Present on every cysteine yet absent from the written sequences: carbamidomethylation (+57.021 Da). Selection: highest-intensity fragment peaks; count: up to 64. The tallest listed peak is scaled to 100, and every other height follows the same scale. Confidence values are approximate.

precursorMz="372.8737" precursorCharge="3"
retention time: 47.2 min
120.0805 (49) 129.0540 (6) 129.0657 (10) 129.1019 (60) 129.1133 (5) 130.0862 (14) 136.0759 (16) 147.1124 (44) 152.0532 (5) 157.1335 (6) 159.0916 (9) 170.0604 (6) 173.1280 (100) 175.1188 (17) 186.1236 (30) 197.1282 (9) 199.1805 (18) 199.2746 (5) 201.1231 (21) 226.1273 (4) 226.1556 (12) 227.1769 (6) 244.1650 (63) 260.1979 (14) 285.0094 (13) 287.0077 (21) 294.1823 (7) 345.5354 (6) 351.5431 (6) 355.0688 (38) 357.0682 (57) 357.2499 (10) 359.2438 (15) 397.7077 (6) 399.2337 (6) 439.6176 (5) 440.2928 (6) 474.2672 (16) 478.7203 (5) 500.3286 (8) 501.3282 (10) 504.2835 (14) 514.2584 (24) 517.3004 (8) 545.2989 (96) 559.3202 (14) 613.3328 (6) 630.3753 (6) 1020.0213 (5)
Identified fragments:
y1: 147.1124
y2: 244.1650
y3: 357.2499
y4: 504.2835
b2: 186.1236
b5: 399.2337
b6: 514.2584
b7: 613.3328
y1-H2O: 129.1019
y1-NH3: 130.0862
y2-H2O: 226.1556
precursor-CH4SO 3+: 351.5431
Candidate: GKGGVDVM(ox)LPK
Chance of being right: 99%
Modifications: oxidation on M8
Molecular formula: C48H85N13O15S
Theoretical neutral mass: 1115.6009 Da
Precursor mass error: -1.4 ppm
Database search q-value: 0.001
Neutral mass: 1115.599 Da

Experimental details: Species of origin: Cricetulus griseus. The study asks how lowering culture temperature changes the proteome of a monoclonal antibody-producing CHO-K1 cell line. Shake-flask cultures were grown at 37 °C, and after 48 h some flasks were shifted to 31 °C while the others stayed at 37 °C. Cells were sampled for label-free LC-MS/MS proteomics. Recorded for this sample: strain: CHO-K1 (monoclonal antibody producing); material: cells; medium: SFM-II; treatment: 37 °C (no shift). Proteins were digested with trypsin. The fragmentation method was HCD, and the measurements were made on Orbitrap Eclipse.